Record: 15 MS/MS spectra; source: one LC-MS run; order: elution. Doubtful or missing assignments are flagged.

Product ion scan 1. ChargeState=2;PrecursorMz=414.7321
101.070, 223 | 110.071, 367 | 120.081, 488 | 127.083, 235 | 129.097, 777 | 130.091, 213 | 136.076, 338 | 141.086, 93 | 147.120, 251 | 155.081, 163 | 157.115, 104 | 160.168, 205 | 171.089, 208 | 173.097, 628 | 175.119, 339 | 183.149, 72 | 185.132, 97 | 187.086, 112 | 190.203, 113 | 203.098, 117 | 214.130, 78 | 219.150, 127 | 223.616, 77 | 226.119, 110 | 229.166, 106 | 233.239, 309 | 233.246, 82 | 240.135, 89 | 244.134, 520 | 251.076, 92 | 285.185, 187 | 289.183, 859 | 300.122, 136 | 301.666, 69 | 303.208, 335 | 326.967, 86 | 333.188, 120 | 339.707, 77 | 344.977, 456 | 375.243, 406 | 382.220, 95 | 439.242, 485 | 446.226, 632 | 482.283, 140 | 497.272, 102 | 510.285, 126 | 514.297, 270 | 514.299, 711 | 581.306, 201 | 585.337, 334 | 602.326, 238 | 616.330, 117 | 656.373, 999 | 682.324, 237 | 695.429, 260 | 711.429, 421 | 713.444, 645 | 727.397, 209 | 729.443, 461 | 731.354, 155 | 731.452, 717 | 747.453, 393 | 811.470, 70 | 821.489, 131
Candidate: TAAAPIER (confidence 95%)
PTMs: none
Calculated mass: 827.4501 Da
Error: -0.6 ppm
Cleavages seen: 4 of 7
Precursor neutral mass: 827.450 Da
Assignments: 175.12 y1; 514.30 y4; 585.34 y5; 656.37 y6; 497.27 y4-17; 155.08 b2-18; 226.12 b3-18

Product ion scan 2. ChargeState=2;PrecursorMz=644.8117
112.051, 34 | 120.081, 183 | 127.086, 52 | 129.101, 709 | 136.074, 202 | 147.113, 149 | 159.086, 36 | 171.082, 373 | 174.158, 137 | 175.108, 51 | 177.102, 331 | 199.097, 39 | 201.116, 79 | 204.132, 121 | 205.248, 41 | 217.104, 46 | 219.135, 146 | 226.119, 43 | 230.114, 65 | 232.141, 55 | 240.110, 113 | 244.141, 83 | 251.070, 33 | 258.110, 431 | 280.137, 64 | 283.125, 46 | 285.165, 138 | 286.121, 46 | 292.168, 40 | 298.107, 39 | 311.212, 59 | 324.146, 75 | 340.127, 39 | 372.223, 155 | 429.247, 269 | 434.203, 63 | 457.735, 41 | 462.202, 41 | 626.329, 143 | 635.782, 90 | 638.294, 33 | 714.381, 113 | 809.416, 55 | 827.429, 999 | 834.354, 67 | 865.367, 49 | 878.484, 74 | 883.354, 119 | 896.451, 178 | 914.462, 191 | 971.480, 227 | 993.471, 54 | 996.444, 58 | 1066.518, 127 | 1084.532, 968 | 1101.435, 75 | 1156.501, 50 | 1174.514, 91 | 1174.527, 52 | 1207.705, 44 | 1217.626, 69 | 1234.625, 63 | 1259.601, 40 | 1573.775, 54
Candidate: unassigned
Precursor neutral mass: 1287.609 Da

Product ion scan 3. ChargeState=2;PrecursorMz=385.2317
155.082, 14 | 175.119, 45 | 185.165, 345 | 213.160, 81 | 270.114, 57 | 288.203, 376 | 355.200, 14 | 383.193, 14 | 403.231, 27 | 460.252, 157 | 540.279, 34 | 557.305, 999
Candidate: IVPGDLR (confidence 95%)
PTMs: none
Calculated mass: 768.4494 Da
Error: -0.7 ppm
Cleavages seen: 5 of 6
Precursor neutral mass: 768.449 Da
Assignments: 175.12 y1; 288.20 y2; 403.23 y3; 460.25 y4; 557.31 y5; 213.16 b2; 540.28 y5-17; 185.17 a2; 155.08 int PG; 383.19 int PGDL

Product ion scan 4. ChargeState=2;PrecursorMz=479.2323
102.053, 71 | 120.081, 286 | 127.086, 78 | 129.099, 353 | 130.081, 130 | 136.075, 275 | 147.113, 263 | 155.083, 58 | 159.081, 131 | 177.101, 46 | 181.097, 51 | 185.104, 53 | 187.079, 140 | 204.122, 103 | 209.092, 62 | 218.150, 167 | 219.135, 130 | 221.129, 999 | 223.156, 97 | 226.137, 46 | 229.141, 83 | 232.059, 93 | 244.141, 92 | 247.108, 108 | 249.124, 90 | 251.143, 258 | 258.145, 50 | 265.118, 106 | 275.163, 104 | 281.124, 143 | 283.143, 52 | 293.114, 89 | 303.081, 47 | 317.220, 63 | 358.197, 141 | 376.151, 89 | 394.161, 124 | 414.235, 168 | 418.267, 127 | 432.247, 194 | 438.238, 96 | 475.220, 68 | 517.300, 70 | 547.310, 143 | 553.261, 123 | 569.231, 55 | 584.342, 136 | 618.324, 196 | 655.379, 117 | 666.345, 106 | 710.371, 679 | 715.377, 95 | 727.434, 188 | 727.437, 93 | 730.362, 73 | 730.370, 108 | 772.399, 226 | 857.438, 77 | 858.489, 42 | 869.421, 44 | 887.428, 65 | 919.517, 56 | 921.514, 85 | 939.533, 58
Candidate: unknown
Precursor neutral mass: 956.450 Da
Part of the spectrum fits: TFYETVAK/2 at m/z 479.75, with 147.11 y1; 218.15 y2; 249.12 b2; 317.22 y3; 418.27 y4; 547.31 y5; 710.37 y6; 857.44 y7

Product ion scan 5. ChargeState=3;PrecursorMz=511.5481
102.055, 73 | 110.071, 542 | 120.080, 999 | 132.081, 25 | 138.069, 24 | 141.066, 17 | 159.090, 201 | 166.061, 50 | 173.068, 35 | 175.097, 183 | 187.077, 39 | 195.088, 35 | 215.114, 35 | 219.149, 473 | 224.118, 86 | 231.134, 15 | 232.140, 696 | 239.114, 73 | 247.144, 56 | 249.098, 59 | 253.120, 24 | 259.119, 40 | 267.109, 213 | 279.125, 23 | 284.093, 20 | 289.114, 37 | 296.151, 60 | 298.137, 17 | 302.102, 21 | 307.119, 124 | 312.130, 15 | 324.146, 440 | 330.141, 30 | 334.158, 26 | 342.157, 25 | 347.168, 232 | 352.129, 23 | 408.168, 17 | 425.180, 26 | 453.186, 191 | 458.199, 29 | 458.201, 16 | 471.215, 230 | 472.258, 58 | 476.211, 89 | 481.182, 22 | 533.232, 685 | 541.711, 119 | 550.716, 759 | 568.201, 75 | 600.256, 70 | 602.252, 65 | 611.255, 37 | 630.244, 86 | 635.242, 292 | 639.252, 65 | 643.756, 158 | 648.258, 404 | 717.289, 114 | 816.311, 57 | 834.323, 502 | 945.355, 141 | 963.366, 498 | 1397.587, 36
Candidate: no peptide assigned
Precursor neutral mass: 1531.622 Da

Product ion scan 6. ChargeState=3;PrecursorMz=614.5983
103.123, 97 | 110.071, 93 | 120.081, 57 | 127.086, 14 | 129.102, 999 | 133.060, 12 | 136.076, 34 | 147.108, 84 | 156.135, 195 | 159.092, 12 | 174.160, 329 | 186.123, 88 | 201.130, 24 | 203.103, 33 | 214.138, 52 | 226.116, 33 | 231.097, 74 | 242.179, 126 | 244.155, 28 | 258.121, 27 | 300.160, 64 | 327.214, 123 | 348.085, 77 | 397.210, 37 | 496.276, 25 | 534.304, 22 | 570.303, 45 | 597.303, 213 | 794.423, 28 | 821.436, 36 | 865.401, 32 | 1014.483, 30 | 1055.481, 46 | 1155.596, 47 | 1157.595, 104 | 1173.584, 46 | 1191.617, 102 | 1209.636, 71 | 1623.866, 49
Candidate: not identified
Precursor neutral mass: 1840.773 Da

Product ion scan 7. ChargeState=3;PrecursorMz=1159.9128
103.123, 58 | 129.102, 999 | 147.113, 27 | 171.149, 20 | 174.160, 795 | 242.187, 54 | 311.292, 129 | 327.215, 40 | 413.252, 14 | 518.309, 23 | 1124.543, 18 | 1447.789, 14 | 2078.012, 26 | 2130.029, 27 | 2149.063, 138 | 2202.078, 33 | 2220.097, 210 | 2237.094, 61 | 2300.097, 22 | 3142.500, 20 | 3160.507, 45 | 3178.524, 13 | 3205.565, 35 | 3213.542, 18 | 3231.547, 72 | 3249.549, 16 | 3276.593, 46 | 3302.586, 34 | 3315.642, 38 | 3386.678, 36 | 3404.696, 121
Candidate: unknown
Precursor neutral mass: 3476.717 Da

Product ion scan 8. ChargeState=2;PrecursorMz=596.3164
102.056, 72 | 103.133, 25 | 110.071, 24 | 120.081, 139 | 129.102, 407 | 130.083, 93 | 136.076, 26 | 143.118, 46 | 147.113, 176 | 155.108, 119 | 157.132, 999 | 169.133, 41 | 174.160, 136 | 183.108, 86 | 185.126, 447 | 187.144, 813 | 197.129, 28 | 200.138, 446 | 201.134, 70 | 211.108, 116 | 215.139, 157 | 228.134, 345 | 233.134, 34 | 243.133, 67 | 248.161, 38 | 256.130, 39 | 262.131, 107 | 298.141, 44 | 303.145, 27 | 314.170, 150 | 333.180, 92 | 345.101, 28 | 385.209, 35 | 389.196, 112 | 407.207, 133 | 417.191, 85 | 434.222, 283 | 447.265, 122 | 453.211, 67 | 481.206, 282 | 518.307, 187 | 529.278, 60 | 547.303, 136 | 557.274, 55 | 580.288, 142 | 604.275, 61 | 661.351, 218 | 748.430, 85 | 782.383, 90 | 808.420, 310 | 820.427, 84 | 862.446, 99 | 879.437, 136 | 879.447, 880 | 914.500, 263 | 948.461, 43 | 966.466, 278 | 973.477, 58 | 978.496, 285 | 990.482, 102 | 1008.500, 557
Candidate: none found
Precursor neutral mass: 1190.618 Da

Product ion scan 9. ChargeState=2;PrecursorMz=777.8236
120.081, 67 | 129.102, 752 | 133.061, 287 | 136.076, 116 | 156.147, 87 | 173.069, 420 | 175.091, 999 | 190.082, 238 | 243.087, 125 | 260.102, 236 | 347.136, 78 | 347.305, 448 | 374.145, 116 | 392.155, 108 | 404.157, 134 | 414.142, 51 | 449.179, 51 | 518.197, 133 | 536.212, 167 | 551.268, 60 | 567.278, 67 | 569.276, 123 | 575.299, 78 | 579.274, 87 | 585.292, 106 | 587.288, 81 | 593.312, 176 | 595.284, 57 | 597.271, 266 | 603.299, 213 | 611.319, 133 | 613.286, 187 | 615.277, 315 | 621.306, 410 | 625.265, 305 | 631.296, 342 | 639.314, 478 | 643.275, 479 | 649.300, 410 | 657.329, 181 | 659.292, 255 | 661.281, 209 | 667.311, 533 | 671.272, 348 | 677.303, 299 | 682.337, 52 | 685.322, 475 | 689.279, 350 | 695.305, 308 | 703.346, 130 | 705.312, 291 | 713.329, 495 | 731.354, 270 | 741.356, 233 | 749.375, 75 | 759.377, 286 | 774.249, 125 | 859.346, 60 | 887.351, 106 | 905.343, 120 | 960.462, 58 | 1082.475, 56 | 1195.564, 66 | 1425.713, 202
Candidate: no reliable match
Precursor neutral mass: 1553.633 Da

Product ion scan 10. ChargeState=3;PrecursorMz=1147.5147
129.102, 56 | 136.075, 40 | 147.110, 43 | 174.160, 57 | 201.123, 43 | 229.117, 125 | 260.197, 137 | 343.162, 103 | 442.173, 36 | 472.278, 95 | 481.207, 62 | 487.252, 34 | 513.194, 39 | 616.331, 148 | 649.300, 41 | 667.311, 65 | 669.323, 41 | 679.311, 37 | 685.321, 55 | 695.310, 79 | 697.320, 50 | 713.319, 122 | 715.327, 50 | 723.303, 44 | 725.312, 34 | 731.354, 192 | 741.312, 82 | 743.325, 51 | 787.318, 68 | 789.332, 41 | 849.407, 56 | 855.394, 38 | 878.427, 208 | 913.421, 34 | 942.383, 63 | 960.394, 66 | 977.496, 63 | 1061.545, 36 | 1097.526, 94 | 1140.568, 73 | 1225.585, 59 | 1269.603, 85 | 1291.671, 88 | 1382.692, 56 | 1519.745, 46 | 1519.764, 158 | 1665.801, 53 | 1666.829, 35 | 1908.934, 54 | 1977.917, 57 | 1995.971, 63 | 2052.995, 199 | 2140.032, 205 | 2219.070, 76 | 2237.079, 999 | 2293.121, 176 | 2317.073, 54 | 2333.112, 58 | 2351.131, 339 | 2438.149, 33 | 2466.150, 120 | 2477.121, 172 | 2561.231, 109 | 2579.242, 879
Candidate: no reliable match
Precursor neutral mass: 3439.522 Da

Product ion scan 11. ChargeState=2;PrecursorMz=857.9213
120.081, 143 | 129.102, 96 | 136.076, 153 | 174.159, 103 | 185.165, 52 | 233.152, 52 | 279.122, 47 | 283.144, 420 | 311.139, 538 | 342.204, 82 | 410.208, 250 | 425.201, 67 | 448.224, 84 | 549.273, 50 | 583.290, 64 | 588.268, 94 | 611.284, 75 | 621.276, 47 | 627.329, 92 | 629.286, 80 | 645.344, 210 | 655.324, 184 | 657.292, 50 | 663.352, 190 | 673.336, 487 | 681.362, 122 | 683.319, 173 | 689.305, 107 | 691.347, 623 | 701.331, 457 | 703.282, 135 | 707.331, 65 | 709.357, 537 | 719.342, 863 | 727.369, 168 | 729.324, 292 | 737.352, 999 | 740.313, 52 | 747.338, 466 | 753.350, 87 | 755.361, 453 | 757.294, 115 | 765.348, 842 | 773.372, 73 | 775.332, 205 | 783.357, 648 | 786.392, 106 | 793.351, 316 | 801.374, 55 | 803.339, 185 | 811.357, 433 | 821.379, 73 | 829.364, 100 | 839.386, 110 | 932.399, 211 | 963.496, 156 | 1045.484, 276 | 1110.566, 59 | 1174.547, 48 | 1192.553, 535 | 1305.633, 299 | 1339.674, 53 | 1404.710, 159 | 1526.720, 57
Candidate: no reliable match
Precursor neutral mass: 1713.828 Da

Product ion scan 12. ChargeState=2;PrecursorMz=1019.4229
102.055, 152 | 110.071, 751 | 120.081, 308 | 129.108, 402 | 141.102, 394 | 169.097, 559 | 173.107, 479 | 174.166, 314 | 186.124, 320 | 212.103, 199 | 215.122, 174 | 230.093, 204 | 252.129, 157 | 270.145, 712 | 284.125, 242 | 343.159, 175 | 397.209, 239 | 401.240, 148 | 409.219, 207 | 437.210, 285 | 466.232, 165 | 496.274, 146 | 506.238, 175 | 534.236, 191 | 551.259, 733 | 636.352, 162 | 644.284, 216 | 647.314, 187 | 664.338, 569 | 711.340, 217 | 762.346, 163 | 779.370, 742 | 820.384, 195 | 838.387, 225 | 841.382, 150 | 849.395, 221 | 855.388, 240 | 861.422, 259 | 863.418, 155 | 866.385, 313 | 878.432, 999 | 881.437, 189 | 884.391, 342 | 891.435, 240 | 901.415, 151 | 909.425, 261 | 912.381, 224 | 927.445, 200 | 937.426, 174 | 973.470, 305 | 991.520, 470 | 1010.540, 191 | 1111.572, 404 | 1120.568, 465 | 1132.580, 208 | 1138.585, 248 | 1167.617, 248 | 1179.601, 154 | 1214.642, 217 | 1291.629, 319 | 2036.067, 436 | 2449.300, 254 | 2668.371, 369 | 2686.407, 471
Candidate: no confident match
Precursor neutral mass: 2036.831 Da

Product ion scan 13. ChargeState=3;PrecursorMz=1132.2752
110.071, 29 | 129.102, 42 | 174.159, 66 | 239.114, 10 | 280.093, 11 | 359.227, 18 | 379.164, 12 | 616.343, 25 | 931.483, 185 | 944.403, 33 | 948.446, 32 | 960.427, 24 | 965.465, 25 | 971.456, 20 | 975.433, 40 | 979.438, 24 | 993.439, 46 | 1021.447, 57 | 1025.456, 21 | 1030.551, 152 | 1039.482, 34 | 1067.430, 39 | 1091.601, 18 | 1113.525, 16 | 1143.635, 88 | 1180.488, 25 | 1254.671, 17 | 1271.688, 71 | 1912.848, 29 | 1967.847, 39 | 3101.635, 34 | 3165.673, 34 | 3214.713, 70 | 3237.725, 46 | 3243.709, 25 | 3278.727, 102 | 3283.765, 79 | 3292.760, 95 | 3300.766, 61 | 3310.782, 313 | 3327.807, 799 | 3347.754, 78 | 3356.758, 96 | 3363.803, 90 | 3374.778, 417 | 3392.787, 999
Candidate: unknown
Precursor neutral mass: 3393.804 Da

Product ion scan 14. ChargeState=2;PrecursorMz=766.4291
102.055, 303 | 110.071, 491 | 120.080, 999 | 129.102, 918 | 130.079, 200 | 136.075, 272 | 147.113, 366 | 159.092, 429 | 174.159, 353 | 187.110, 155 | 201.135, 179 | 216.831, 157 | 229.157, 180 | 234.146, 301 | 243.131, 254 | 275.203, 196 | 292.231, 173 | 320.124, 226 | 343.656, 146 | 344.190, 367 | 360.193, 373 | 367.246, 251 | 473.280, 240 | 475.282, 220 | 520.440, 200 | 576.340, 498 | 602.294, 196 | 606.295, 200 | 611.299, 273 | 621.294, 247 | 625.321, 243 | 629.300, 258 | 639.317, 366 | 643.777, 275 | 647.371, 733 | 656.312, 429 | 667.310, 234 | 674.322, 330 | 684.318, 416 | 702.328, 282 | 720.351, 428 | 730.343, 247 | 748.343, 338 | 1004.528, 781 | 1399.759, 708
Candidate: unassigned
Precursor neutral mass: 1530.844 Da

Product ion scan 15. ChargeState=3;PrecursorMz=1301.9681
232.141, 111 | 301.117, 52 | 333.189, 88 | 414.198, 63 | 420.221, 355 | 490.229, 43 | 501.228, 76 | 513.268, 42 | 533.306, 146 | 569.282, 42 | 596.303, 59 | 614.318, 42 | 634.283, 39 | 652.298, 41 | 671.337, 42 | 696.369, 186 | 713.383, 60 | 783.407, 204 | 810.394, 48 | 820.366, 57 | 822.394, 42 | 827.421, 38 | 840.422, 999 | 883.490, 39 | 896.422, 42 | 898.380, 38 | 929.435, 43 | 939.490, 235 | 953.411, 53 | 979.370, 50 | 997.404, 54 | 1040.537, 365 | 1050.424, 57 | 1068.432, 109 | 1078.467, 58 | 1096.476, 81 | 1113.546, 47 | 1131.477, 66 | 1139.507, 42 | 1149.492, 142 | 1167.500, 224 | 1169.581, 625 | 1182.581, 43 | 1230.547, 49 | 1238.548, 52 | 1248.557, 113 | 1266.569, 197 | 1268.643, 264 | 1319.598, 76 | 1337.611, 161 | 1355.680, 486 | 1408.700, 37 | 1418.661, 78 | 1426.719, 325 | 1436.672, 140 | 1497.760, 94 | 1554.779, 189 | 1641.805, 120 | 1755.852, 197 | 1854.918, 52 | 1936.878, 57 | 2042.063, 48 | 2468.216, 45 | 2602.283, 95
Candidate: unknown
Precursor neutral mass: 3902.882 Da

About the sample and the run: Proteolysis was carried out with trypsin.